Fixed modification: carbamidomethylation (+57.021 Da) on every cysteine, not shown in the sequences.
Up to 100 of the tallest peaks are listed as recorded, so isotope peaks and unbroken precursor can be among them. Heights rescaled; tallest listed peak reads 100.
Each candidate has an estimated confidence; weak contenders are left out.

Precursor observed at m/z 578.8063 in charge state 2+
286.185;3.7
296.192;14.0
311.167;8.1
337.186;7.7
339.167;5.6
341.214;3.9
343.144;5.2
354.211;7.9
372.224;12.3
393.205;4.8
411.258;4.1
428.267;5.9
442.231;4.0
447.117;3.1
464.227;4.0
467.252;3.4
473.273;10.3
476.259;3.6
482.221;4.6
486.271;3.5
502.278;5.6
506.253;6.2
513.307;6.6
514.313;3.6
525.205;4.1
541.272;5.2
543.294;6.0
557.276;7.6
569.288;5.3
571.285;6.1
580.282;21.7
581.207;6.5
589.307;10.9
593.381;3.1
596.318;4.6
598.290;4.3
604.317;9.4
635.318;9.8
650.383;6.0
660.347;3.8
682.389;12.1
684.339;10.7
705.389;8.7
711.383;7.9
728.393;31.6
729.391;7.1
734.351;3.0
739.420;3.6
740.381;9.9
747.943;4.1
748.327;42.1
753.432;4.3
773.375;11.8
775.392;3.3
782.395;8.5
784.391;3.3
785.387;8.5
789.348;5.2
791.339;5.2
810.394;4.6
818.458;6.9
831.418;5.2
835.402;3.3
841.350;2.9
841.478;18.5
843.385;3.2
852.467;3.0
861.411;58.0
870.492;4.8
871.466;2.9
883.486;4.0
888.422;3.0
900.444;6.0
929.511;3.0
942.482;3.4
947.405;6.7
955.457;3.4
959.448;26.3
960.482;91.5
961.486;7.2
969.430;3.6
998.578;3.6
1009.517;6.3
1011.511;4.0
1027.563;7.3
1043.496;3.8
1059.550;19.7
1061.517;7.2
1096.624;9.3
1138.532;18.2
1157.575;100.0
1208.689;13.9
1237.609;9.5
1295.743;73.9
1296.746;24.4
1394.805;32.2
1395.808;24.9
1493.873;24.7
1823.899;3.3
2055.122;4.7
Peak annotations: 372.224 is y3 +PQK, 473.273 is y4 +T, 748.327 is y6 +CD, 861.411 is y7 +I, 960.482 is y8 +V, 1059.550 is y9 +V, 684.339 is b6, 785.387 is b7 +T, 354.211 is y3-H2O, 961.486 is y8 13C
Peptide matches:
* PVVICDTPQK, probability 99%
Mods: only the fixed ones
Mass error: +1.9 ppm
Share of listed intensity explained: 24%
Cleavages seen: 6 of 9
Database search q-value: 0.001
Protein match: Long-chain-fatty-acid--CoA ligase 5 (Acsl5, Q8JZR0)
Observed mass: 1155.598 Da

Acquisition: Organism: Mus musculus. The sample: extract: BONCAT-labelled protein enrichment (DBCO beads). For digestion, trypsin was used. Measurements were performed with timsTOF Pro as the instrument.